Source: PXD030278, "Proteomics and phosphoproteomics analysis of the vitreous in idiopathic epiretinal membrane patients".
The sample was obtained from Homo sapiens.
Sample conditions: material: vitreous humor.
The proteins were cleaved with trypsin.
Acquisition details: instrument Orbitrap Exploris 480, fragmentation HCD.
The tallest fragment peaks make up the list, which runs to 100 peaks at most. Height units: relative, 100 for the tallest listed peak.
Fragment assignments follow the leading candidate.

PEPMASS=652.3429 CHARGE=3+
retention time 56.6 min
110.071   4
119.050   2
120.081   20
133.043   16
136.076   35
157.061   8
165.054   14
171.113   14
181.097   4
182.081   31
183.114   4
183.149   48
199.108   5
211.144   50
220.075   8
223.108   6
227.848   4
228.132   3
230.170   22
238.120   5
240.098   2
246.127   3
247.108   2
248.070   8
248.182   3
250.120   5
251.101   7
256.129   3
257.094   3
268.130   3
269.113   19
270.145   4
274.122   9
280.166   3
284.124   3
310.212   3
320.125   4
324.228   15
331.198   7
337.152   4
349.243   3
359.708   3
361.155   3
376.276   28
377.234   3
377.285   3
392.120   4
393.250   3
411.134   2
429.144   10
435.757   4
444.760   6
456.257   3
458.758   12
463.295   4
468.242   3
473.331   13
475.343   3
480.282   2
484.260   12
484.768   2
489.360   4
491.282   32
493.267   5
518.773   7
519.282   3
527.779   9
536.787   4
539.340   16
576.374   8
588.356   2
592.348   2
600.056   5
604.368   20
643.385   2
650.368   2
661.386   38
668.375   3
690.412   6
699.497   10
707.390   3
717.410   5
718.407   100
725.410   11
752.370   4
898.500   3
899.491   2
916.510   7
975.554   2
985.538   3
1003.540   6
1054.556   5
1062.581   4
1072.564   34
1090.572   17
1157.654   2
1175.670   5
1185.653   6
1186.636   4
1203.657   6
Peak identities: y_1 +Y 182.081 | y_2 +S 269.113 | y_3 +C[Carbamidomethyl] 429.144 | y_6 +PIL 752.370 | b_2 +[TMT6plex]-FN 491.282 | b_3 +I 604.368 | b_4 +G 661.386 | b_5 +G 718.407 | b_7 +PT 916.510 | b_8 +S 1003.540 | b_9 +S 1090.572 | b_10 +I 1203.657 | y_2-H2O 251.101 | y_3-H2O 411.134 | b_7-H2O 898.500 | b_7-NH3 899.491 | b_8-H2O 985.538 | b_9-H2O 1072.564 | b_10-H2O 1185.653 | b_10-NH3 1186.636 | a_1 349.243 | a_3 576.374 | a_5 690.412 | a_9 1062.581 | a_10 1175.670 | internal IG 171.113 | internal PT-H2O 181.097 | internal IP-CO 183.149 | internal PT 199.108 | internal IP 211.144 | internal C[Carbamidomethyl]S-CO 220.075 | internal NI 228.132 | internal GPT-H2O 238.120 | internal LC[Carbamidomethyl]-CO 246.127 | internal C[Carbamidomethyl]S 248.070 | internal GPT 256.129 | internal LC[Carbamidomethyl] 274.122 | internal IPI 324.228 | internal LC[Carbamidomethyl]S 361.155 | internal PILC[Carbamidomethyl] 484.260 | immonium F 120.081 | immonium C(cam) 133.043 | immonium Y 136.076 | intact tag 230.170
Suggested sequence: [TMT6plex]-FNIGGPTSSIPILC[Carbamidomethyl]SY
ID confidence: near certain
Alternative assignments: none in contention
Formula: C86[13C]4H140N19[15N]O26S; Monoisotopic mass: 1954.0073 Da; Mass error: -0.2 ppm; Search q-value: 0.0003; Protein match: Retinol-binding protein 3 (RBP3, P10745); Neutral mass: 1954.007 Da; Order taken from the database: F1-N2, P6-T7, P11-L13